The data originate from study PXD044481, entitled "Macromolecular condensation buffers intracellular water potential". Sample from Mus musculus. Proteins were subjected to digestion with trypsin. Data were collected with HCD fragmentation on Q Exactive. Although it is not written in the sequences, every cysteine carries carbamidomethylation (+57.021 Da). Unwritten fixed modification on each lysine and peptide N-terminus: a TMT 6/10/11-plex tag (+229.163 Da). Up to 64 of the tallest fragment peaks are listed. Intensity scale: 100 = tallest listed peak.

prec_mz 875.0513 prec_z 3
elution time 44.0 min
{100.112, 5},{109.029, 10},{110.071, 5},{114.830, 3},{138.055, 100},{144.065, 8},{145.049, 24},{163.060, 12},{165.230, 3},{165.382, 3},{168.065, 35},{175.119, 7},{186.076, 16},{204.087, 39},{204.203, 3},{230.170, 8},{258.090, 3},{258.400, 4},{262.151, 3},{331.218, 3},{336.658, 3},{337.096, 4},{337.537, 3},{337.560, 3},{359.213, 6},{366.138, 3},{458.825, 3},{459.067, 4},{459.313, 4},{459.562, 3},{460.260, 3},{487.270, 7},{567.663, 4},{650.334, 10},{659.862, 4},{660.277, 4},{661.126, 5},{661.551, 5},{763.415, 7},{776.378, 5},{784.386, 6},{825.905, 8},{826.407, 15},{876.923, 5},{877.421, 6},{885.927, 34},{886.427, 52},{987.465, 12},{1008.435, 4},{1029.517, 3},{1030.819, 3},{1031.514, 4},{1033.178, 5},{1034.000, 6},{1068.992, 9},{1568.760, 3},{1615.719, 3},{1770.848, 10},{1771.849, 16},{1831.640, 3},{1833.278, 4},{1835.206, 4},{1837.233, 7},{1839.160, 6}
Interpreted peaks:
175.119 y(1) +R
262.151 y(2) +S
359.213 b(1) +E
487.270 b(2) +Q
650.334 b(3) +Y
763.415 b(4) +I
1029.517 b(6) +HE
331.218 a(1)
138.055 HexNAc fragment
144.065 HexNAc fragment
168.065 HexNAc-2H2O
186.076 HexNAc-H2O
204.087 HexNAc
366.138 HexHexNAc
784.386 Y0++
885.927 Y1++
987.465 Y2++
1770.848 Y1
110.071 imm. H
230.170 intact tag
886.427 Y1++ isotope
1771.849 Y1 isotope
Top hit: EQYIHEN(HexNAc2Hex4)YSR with an M+1 precursor (0.90)
PTMs: an N-glycan of composition HexNAc2Hex4 on N7; Calculated monoisotopic mass: 2621.1330 Da; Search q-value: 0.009; Protein: Multifunctional procollagen lysine hydroxylase and glycosyltransferase LH3 (Plod3, Q9R0E1); Location: 545-554; Species: Mus musculus; Neutral mass: 2622.132 Da (M+1 peak)